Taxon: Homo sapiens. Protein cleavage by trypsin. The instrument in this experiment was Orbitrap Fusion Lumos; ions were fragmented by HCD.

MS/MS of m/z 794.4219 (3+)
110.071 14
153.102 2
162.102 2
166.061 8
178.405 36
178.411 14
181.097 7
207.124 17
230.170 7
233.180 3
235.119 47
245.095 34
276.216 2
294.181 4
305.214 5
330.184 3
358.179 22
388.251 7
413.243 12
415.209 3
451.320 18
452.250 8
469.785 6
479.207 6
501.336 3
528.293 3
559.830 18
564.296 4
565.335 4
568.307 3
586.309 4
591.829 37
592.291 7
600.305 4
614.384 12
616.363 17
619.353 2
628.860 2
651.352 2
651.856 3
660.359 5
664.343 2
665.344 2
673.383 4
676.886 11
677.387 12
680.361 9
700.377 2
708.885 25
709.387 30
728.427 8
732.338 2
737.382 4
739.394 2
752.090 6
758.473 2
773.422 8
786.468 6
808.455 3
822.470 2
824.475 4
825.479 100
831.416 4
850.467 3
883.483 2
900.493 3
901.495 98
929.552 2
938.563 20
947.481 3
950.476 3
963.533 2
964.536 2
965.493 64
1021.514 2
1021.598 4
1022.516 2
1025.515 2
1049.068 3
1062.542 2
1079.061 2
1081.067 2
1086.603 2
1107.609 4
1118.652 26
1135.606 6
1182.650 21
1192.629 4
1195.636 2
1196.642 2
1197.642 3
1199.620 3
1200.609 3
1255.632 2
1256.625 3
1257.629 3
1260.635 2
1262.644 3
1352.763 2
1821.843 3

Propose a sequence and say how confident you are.
[+304.2071]-M[+15.9949]LDGLDPHPM[+15.9949]LPNYK[+304.2071]
P(correct): 99%
Not ruled out: none

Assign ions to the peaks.
Imm-H at 110.071, whole tag at 305.214, internal PM[+15.9949]L at 358.179, y4 2+ at 413.243, y1 at 451.320, b1 at 452.250, y5 2+ at 469.785, internal PHPM[+15.9949] at 479.207, b2-CH4SO at 501.336, y7-CH4SO 2+ at 559.830, b2 at 565.335, y7 2+ at 591.829, internal PHPM[+15.9949]L at 592.291, b8 2+ at 600.305, y2 at 614.384, b3-CH4SO at 616.363, y8 2+ at 660.359, b4-CH4SO at 673.383, y9-CH4SO 2+ at 676.886, y9-CH4SO 2+ isotope at 677.387, b3 at 680.361, y9-NH3 2+ at 700.377, y9 2+ at 708.885, a4 at 709.387, y3 at 728.427, internal PM[+15.9949]LPNY at 732.338, b4 at 737.382, b5-CH4SO at 786.468, y4-NH3 at 808.455, a5 at 822.470, y4 at 825.479, b5 at 850.467, b6-CH4SO at 901.495, y5 at 938.563, b6-H2O at 947.481, b6 at 965.493, y6-CH4SO at 1021.598, b7 at 1062.542, y7-CH4SO at 1118.652, b8-CH4SO at 1135.606, y7 at 1182.650, y9-CH4SO at 1352.763

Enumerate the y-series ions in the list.
y1, y2, y3, y4, y5, y7, y8 and y9.